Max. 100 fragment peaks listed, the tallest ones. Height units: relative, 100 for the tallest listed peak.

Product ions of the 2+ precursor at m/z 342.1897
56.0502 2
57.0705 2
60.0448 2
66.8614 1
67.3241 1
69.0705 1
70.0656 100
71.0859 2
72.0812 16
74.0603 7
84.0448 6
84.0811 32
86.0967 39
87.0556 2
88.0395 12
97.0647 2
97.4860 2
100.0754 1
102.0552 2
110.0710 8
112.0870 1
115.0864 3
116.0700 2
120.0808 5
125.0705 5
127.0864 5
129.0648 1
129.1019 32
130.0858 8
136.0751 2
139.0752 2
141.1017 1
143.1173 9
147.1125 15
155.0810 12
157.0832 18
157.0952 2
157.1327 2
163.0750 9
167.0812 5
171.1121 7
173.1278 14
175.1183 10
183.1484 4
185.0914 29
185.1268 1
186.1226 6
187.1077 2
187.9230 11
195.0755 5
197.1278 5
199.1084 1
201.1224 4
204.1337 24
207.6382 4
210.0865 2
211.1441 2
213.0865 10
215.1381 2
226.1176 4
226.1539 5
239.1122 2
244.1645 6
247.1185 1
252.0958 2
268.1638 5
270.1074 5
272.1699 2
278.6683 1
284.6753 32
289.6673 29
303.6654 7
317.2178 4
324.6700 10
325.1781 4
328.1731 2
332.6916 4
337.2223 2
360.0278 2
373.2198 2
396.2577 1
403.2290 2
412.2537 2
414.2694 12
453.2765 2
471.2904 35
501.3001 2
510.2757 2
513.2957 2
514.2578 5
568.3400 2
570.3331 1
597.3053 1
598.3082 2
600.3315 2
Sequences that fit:
* DPGPLGK (confident)
Molecular formula: C30H50N8O10
Calculated mass: 682.3650 Da
Precursor mass error: -0.2 ppm
Source protein: G protein-regulated inducer of neurite outgrowth 1 (GPRIN1, H9FPJ5)
Organism: Macaca mulatta
Fragment matches: [(70.0656, "imm. P"), (86.0967, "imm. L/I"), (471.2904, "y5"), (284.6753, "y6^2+"), (129.1019, "y1-H2O"), (84.0811, "imm. K-NH3"), (185.0914, "a2"), (204.1337, "y2"), (147.1125, "y1"), (88.0395, "a1"), (155.0810, "internal PG"), (414.2694, "y4"), (213.0865, "b2"), (143.1173, "internal LG-CO"), (130.0858, "y1-NH3"), (171.1121, "internal LG"), (186.1226, "y2-H2O"), (270.1074, "b3"), (127.0864, "internal PG-CO"), (195.0755, "b2-H2O"), (268.1638, "internal GPL"), (183.1484, "internal PL-CO"), (317.2178, "y3"), (207.6382, "y4^2+"), (252.0958, "b3-H2O"), (187.1077, "y2-NH3"), (568.3400, "y6"), (211.1441, "internal PL"), (396.2577, "y4-H2O")]

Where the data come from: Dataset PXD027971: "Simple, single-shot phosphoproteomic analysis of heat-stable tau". Organisms in this study: Macaca mulatta and Rattus norvegicus. Experimental condition: material: dorsolateral prefrontal cortex; time: 19.5 years of age; age group: aged, low tau phosphorylation; extract: heat-stable fraction, total lysate (unenriched). The enzyme used for digestion was trypsin. The instrument used was Q Exactive.